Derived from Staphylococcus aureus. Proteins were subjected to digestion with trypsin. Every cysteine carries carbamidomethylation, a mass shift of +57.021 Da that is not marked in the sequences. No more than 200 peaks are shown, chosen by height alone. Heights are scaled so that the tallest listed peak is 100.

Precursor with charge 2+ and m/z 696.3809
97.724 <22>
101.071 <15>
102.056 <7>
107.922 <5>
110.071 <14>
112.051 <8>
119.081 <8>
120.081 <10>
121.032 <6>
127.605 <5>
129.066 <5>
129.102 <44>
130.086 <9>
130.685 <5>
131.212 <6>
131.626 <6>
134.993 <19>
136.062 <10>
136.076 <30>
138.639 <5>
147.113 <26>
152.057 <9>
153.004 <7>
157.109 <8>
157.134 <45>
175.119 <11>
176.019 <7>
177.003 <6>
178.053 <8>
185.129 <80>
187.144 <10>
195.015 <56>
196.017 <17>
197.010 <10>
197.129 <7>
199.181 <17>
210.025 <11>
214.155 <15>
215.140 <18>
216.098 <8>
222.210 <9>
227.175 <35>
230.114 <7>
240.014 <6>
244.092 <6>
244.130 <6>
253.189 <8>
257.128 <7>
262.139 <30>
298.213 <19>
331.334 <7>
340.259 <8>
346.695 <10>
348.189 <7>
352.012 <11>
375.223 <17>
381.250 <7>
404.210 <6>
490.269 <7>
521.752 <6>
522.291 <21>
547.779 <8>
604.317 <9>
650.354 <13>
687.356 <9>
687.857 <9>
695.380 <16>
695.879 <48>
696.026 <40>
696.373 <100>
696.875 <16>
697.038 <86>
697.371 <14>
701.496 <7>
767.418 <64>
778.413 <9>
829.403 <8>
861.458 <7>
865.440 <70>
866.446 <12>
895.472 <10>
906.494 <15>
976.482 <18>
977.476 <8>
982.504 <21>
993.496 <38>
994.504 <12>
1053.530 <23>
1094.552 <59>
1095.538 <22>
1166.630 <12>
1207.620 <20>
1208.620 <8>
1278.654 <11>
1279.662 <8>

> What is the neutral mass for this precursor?
Taking the proton mass 1.00728 off the m/z and then multiplying by 2 gives 1390.747 Da.

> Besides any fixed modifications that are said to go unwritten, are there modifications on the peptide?
None to report.

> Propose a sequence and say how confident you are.
LALTQSQQFIDK (0.99)

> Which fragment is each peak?
immonium Q = 101.071, immonium F = 120.081, y1-H2O = 129.102, y1-NH3 = 130.086, y1 = 147.113, a2 = 157.134, b2 = 185.129, internal LT-CO = 187.144, internal LT-H2O = 197.129, internal LT = 215.140, internal QS = 216.098, internal TQ = 230.114, y2-H2O = 244.130, y2 = 262.139, b3 = 298.213, y3 = 375.223, b4-H2O = 381.250, y4 = 522.291, y9++ = 547.779, y10++ = 604.317, y5 = 650.354, y6 = 778.413, y7 = 865.440, y7 iso1 = 866.446, y8-NH3 = 976.482, y8 = 993.496, y8 iso1 = 994.504, y9 = 1094.552, y10 = 1207.620, y10 iso1 = 1208.620, y11 = 1278.654, y11 iso1 = 1279.662
Likely co-fragmented peptide: ILIASQPGNPLNR, charge 2, m/z 696.90; its peaks: y1 = 175.119, b2 = 227.175, b3 = 340.259, y7 = 767.418, y8 = 895.472, y9 = 982.504, y11 = 1166.630